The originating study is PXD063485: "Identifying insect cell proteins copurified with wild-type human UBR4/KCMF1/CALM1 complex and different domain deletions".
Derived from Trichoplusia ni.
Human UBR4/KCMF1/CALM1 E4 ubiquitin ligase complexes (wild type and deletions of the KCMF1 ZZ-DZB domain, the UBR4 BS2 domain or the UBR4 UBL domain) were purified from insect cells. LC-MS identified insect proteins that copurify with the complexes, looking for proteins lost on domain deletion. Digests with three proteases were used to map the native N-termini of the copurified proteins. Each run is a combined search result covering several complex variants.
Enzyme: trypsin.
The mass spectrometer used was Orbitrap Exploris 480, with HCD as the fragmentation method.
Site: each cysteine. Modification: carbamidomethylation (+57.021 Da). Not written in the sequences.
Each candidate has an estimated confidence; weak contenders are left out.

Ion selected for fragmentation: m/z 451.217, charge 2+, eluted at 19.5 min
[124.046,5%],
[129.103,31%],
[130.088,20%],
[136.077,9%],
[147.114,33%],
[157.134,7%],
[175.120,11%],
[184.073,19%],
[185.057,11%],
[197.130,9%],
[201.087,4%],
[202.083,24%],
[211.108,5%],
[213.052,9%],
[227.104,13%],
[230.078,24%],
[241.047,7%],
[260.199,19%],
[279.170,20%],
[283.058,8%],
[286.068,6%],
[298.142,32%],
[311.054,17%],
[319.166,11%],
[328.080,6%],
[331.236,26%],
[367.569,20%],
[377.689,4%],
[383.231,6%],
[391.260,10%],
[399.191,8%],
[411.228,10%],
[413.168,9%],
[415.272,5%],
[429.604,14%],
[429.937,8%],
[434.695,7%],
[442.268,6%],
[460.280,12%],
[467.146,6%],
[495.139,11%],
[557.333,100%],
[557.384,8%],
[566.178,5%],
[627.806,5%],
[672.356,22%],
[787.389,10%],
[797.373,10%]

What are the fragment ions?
[(147.11, "y1 +K"), (260.20, "y2 +L"), (331.24, "y3 +A"), (460.28, "y4 +E"), (557.33, "y5 +P"), (279.17, "y5²⁺"), (672.36, "y6 +D"), (787.39, "y7 +D"), (230.08, "b2 +ND"), (129.10, "y1-H2O"), (130.09, "y1-NH3"), (442.27, "y4-H2O"), (213.05, "b2-NH3"), (328.08, "b3-NH3"), (202.08, "a2"), (201.09, "internal-EA"), (227.10, "internal-PE"), (298.14, "internal-PEA"), (411.23, "internal-PEAL"), (413.17, "internal-DPEA")]

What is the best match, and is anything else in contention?
NDDPEALK [confident]